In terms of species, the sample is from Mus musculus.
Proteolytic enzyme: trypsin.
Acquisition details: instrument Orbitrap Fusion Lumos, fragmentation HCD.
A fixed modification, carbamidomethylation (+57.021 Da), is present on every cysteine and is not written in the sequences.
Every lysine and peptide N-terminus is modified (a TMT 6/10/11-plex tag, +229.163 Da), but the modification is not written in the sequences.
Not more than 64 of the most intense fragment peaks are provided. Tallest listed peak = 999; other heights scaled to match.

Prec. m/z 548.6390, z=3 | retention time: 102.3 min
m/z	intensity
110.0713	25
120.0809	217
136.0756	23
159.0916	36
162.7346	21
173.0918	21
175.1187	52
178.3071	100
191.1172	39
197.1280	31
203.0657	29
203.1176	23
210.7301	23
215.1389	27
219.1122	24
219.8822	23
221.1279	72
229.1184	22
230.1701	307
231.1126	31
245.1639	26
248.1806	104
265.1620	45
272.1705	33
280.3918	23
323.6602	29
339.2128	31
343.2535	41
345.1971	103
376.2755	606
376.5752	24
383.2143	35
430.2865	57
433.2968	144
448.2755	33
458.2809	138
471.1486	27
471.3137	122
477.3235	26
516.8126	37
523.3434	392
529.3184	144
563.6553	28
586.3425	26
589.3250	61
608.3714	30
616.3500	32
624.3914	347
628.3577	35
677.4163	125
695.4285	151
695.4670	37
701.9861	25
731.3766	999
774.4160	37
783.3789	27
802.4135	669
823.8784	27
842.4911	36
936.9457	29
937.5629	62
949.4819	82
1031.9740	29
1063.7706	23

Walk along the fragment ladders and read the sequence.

A precursor at m/z 548.6390 with charge 3+ means a neutral mass of 1642.895 Da.

Beginning at water plus a proton (19.018), read the y ions from the C-terminus:
y1 376.2755: +357.2577 = K(+229.16)
y2 523.3434: +147.0679 = F
y3 624.3914: +101.0480 = T
y4 695.4285: +71.0371 = A
y5 842.4911: +147.0626 = F
Going from the last y ion to the whole peptide (MH+): 801.41 = an open gap

b series (read from the N-terminus; start 1.007, a proton):
b1 345.1971: +344.1898 = D with the terminal +229.16
b2 458.2809: +113.0838 = L/I
b3 529.3184: +71.0375 = A
b4 616.3500: +87.0316 = S
b5 731.3766: +115.0266 = D
b6 802.4135: +71.0369 = A
b7 949.4819: +147.0684 = F

The matching peptide is DIASDAFATFK; 1642.897 Da is its calculated mass. Note that the steps do not separate L from I.

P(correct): 99%
Assignments: [(376.2755, "y1"), (523.3434, "y2"), (624.3914, "y3"), (695.4285, "y4"), (842.4911, "y5"), (345.1971, "b1"), (458.2809, "b2"), (529.3184, "b3"), (616.3500, "b4"), (731.3766, "b5"), (802.4135, "b6"), (949.4819, "b7"), (677.4163, "y4-H2O"), (339.2128, "y4-H2O++"), (430.2865, "a2"), (774.4160, "a6"), (173.0918, "internal AT"), (191.1172, "internal AF-CO"), (203.0657, "internal SD"), (219.1122, "internal AF"), (120.0809, "imm. F"), (230.1701, "intact tag")]